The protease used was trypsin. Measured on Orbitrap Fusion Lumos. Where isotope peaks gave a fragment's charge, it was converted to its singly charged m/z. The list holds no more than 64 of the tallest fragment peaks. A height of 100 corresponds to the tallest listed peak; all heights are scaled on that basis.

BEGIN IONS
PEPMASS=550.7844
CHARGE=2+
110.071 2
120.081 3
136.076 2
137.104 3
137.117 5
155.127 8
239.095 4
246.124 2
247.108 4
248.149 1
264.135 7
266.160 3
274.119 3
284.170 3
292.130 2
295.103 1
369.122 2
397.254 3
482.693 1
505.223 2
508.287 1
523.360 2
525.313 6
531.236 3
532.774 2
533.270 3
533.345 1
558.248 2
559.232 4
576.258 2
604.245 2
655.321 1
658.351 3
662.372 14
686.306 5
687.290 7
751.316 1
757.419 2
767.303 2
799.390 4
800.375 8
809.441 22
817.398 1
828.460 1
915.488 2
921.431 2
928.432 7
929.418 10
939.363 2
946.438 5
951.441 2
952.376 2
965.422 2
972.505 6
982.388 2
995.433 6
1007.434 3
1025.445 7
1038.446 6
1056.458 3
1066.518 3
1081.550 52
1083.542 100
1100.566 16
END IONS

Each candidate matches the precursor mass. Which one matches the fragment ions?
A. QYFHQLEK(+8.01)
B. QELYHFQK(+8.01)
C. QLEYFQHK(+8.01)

A, i.e. QYFHQLEK(+8.01). Matches among the b and y ions: 11 for A, 3 for B and 3 for C.

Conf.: confident, 99%
Interpreted peaks: 155.127 (y1), 284.170 (y2), 397.254 (y3), 525.313 (y4), 662.372 (y5), 809.441 (y6), 972.505 (y7), 292.130 (b2), 576.258 (b4), 817.398 (b6), 946.438 (b7), 137.117 (y1-H2O), 266.160 (y2-H2O), 508.287 (y4-NH3), 274.119 (b2-H2O), 558.248 (b4-H2O), 559.232 (b4-NH3), 686.306 (b5-H2O), 687.290 (b5-NH3), 799.390 (b6-H2O), 800.375 (b6-NH3), 928.432 (b7-H2O), 929.418 (b7-NH3), 264.135 (a2), 1100.566 (precursor), 110.071 (immonium H), 120.081 (immonium F), 136.076 (immonium Y)